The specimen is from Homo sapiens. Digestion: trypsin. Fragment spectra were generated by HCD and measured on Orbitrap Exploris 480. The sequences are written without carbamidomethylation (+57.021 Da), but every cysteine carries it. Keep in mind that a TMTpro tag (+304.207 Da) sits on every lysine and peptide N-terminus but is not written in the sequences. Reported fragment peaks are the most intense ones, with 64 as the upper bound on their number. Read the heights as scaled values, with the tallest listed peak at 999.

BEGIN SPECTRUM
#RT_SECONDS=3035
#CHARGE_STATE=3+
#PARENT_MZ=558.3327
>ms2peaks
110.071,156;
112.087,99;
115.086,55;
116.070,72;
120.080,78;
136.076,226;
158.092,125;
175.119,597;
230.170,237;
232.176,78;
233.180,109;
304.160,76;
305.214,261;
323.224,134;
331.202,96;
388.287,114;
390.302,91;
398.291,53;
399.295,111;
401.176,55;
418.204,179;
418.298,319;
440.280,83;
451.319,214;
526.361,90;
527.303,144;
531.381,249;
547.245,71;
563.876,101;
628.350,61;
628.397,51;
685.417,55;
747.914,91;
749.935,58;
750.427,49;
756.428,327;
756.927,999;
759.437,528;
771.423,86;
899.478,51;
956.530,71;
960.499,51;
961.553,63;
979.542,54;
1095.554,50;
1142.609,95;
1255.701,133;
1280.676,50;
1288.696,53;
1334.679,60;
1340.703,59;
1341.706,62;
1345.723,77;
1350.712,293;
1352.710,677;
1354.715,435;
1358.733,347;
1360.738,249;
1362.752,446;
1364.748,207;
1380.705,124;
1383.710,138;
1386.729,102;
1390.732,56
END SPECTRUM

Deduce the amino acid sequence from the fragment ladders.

The precursor, m/z 558.3327 with charge state 3+, has neutral mass 1671.976 Da.

y series (read from the C-terminus; start 19.018, water plus a proton):
y1 175.119: +156.101 = R
y2 304.160: +129.041 = E
y3 418.204: +114.044 = N
y4 547.245: +129.041 = E
y5 979.542: +432.297 = K(+304.21)
y6 1142.609: +163.067 = Y
y7 1255.701: +113.092 = L/I
Gap from the last y ion to MH+: 417.28 = L/I with the terminal +304.21

b ladder, read from the N-terminal end, beginning with a proton (1.007):
b1 418.298: +417.291 = L/I with the terminal +304.21
b2 531.381: +113.083 = L/I

Match = IIYKENER, mass (calc.) = 1671.981 Da. The masses do not tell L from I, so that choice is not read from the ladders.

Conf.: near certain, 99%
Fragment matches: 112.09 imm R-NH3, 136.08 imm Y, 158.09 y1-NH3, 175.12 y1, 304.16 y2, 305.21 intact tag, 390.30 a1, 401.18 y3-NH3, 418.20 y3, 418.30 b1, 531.38 b2, 547.25 y4, 563.88 b4++, 628.35 y7++, 628.40 b5++, 685.42 b6++, 749.94 b7++, 979.54 y5, 1142.61 y6, 1255.70 y7